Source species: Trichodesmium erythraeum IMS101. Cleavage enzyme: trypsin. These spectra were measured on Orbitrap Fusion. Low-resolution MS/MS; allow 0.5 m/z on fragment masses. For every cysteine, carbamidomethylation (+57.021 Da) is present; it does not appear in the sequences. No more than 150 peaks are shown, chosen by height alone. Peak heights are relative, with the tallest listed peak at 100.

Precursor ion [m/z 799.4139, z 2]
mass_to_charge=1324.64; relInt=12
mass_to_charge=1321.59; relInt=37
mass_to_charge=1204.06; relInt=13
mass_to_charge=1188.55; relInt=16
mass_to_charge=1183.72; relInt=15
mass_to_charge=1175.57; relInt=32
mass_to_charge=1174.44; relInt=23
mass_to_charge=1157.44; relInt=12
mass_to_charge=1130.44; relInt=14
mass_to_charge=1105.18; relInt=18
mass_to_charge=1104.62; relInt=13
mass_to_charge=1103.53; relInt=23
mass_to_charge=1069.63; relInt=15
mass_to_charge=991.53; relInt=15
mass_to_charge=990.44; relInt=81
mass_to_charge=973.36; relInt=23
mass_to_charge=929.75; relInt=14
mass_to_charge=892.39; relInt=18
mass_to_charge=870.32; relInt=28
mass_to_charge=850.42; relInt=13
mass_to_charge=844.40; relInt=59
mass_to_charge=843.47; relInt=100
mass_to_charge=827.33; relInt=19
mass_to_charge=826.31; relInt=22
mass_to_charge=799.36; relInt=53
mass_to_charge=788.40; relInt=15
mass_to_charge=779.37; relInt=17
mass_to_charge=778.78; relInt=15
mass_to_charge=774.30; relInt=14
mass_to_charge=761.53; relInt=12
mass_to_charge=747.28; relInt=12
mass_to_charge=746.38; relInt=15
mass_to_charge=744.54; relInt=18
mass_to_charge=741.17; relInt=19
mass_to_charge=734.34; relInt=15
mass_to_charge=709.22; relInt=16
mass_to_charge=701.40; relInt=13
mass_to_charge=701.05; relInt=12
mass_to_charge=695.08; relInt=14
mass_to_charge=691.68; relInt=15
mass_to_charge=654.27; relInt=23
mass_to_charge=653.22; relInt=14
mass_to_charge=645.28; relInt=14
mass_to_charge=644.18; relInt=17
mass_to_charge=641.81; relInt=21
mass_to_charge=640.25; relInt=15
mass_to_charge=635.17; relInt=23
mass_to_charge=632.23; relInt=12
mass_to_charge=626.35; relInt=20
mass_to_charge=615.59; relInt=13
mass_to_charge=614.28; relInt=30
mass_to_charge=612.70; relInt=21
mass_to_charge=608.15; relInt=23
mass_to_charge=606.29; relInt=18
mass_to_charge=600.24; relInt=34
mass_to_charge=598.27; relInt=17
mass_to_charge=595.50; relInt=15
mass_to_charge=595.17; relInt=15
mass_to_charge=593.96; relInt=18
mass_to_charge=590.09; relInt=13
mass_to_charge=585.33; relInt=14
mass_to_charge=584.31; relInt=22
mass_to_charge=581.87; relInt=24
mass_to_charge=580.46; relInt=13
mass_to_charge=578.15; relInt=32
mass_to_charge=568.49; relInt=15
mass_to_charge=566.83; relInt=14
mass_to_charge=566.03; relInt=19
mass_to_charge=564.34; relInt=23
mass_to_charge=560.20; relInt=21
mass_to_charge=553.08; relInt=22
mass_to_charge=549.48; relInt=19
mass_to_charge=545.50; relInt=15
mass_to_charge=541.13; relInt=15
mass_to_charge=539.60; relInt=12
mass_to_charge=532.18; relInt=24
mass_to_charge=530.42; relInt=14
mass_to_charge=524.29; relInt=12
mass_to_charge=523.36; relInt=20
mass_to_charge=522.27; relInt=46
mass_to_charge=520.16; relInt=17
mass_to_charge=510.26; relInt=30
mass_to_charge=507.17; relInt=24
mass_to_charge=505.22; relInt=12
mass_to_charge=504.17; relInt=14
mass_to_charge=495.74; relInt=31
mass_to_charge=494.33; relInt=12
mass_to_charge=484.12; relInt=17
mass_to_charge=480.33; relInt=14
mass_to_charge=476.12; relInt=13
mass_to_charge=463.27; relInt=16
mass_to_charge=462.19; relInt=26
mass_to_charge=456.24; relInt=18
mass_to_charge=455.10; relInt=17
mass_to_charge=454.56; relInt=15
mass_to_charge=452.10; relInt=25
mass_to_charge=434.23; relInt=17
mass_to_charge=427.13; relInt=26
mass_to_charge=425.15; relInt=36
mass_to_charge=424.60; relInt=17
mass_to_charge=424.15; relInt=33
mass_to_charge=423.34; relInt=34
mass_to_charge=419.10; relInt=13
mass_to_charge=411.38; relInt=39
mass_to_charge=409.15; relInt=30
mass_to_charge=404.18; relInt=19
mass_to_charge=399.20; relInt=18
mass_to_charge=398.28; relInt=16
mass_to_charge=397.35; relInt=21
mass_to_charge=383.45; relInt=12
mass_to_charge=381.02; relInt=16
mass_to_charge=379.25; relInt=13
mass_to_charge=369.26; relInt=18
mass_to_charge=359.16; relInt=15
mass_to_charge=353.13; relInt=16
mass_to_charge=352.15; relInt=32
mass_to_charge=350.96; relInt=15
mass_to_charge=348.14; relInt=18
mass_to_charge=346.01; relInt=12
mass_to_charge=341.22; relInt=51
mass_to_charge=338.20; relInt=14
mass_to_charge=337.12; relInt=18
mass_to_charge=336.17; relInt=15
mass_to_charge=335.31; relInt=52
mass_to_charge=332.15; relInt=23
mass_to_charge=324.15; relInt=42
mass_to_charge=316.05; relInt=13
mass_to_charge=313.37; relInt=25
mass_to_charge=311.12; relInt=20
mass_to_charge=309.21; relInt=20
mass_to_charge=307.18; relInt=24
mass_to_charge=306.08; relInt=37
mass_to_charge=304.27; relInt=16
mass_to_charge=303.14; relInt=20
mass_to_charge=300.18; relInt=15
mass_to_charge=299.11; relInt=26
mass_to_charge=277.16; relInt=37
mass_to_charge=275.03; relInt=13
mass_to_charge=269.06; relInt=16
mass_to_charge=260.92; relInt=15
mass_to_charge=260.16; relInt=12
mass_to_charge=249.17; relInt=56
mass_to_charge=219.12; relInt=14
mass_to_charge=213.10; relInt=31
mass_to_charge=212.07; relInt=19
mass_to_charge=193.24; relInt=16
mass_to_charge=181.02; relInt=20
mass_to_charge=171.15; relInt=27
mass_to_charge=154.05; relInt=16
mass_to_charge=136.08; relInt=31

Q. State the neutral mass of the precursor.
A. (m/z − 1.00728) × 2 = 1596.813 Da.

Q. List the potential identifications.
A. YLFALFPNFFYR (very strong, 99%)

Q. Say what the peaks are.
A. 249.17 = a2 | 277.16 = b2 | 495.74 = y7 2+ | 608.15 = b5 | 614.28 = y4-H2O | 632.23 = y4 | 746.38 = y5 | 843.47 = y6 | 844.40 = y6 iso1 | 990.44 = y7 | 991.53 = y7 iso1 | 1103.53 = y8 | 1104.62 = y8 iso1 | 1174.44 = y9 | 1321.59 = y10

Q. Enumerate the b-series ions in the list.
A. b2 and b5.

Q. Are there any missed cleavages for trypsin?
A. Missed sites: 0.

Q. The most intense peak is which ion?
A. That's y6 at m/z 843.47, in other words the last 6 residues (PNFFYR), charge 1+.